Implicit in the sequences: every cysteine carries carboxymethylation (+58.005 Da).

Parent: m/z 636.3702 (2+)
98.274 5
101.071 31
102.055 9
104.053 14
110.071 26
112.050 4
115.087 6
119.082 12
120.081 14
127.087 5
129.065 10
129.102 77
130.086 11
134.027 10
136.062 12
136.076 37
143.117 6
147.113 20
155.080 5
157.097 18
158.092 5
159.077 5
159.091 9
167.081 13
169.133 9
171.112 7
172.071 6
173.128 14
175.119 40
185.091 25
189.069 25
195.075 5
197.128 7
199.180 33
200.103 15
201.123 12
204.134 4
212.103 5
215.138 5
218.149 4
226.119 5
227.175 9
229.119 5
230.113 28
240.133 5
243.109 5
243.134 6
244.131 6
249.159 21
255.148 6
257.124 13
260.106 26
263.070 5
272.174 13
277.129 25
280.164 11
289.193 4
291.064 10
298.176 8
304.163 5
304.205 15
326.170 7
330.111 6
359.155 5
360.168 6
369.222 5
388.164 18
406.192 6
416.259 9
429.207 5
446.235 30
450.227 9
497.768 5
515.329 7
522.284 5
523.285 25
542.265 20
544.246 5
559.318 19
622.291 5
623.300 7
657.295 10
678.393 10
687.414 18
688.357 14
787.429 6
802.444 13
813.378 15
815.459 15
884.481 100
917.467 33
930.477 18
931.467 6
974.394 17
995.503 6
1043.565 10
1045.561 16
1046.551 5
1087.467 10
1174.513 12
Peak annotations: 101.071 imm Q, 158.092 y1-NH3, 175.119 y1, 199.180 a2, 227.175 b2, 416.259 y3, 523.285 y9++, 687.414 y6, 802.444 y7, 917.467 y8, 1045.561 y9
Top hit: LIKDDGTLQLR
ID confidence: 0.95
PTMs: none | Chemical formula: C55H98N16O18 | Error: +1.1 ppm | Cleavages seen: 6 of 10 | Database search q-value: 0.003 | Protein: Contactin-associated protein 1 (CNTNAP1, U3F7V4) | Position in protein: 1110-1120 | Species: Callithrix jacchus | Observed mass: 1270.726 Da | Order taken from the database: G6-L8, Q9-L10

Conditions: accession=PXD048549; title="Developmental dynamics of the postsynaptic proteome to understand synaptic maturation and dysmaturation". The study's record names Callithrix jacchus and Mus musculus. Sample details: health: normal; time: adult; extract: postsynaptic density fraction. The enzyme used for digestion was trypsin. Spectra from Q Exactive HF-X, fragmentation method HCD.